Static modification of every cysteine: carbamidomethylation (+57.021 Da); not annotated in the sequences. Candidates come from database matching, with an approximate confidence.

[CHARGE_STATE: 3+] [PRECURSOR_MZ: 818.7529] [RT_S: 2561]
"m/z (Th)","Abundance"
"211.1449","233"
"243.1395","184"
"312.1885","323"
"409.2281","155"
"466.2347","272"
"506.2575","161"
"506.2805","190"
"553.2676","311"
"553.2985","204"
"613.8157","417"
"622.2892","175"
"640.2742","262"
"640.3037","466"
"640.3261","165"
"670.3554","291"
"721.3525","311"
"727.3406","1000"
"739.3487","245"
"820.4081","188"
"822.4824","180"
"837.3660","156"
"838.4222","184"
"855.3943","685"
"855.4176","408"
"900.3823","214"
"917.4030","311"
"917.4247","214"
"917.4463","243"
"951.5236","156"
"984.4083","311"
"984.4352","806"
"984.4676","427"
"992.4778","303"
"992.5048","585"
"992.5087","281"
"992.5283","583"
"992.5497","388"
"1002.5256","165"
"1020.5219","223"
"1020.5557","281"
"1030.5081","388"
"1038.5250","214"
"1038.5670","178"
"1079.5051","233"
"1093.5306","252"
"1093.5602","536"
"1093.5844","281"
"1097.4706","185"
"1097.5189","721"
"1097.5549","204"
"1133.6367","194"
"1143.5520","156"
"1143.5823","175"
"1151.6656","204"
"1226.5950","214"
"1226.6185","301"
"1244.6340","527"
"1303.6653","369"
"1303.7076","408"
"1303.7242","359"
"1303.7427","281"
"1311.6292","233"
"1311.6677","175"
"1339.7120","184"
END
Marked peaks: 409.2281 y3 +YAR; 466.2347 y4 +G; 553.2676 y5 +S; 640.3037 y6 +S; 727.3406 y7 +S; 855.4176 y8 +K; 984.4676 y9 +E; 1097.5549 y10 +L; 1311.6677 y12 +TL; 917.4247 b9; 1030.5081 b10 +L; 1143.5823 b11 +I; 1244.6340 b12 +T; 951.5236 b18 2+; 622.2892 y6-H2O; 838.4222 y8-NH3; 1079.5051 y10-H2O; 900.3823 b9-NH3; 1226.6185 b12-H2O; 1339.7120 b13-H2O
Proposed peptides:
#1 SGVDETTNILITLLEKSSSGYAR | 0.90
PTMs: none | Formula: C105H176N28O39 | Monoisotopic mass: 2453.2649 Da | Precursor mass error: -11.4 ppm | Bond coverage: 12 of 22 | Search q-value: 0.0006 | From protein: Prominin (X801_06875, A0A1S8WS79) | Location: 601-623 | Species: Opisthorchis viverrini | Neutral mass: 2453.237 Da | Residues whose order the peaks leave open: S1-I9, Y21-R23

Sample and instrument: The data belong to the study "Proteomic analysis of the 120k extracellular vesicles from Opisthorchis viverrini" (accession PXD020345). Taxonomy: Opisthorchis viverrini. The study characterises the proteome of purified 120k extracellular vesicles secreted by adult Opisthorchis viverrini liver flukes. The vesicles were split by sequential extraction into surface peptides released by trypsin shaving, intravesicular cargo proteins and membrane proteins. Cargo and membrane proteins were each run on a gel and cut into five slices. The sample: material: 120k extracellular vesicles from adult worm excretory/secretory products; medium: RPMI 1640 with 1% glucose; extract: intravesicular cargo proteins (sonication release); fraction: gel slice 4. Protease: trypsin. What were the spectra measured on? TripleTOF 6600.